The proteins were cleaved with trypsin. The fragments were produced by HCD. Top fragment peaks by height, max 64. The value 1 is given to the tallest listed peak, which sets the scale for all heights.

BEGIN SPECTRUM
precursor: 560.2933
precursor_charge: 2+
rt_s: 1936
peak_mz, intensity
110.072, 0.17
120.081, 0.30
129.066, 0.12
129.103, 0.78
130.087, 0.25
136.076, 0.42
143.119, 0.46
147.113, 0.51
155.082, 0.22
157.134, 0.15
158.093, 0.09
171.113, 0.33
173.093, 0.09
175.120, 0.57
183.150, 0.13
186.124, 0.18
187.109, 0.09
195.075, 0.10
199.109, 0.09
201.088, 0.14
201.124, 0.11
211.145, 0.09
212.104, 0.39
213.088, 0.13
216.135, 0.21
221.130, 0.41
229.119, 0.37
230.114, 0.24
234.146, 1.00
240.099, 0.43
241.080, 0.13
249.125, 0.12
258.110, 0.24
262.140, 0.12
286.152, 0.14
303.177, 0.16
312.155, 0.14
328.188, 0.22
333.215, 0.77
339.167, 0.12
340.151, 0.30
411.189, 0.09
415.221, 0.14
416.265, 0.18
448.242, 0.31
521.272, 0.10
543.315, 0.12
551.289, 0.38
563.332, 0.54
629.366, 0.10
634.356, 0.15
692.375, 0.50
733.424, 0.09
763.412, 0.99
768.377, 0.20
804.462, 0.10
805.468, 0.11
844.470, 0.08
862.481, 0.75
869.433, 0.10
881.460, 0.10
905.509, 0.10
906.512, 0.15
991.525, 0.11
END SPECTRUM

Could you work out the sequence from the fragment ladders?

The neutral mass is 1118.572 Da for the 2+ precursor at m/z 560.2933.

We read the y series from the C-terminus, starting from water plus a proton (19.018):
y1 175.120: +156.102 = R
y2 303.177: +128.057 = Q
y3 416.265: +113.088 = L/I
y4 563.332: +147.067 = F
y5 692.375: +129.043 = E
y6 763.412: +71.037 = A
y7 862.481: +99.069 = V
y8 991.525: +129.044 = E
Taking the last y ion from MH+ leaves 128.05 = Q

Sequence matched: QEVAEFIQR (theoretical mass 1118.572 Da). The masses do not tell L from I, so that choice is not read from the ladders.

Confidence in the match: high
Matched peaks: 175.12: y1 +R, 303.18: y2 +Q, 416.27: y3 +I, 563.33: y4 +F, 692.38: y5 +E, 763.41: y6 +A, 862.48: y7 +V, 991.53: y8 +E, 258.11: b2 +QE, 158.09: y1-NH3, 286.15: y2-NH3, 844.47: y7-H2O, 240.10: b2-H2O, 241.08: b2-NH3, 339.17: b3-H2O, 340.15: b3-NH3, 411.19: b4-NH3, 230.11: a2, 551.29: parent-H2O++, 120.08: F immonium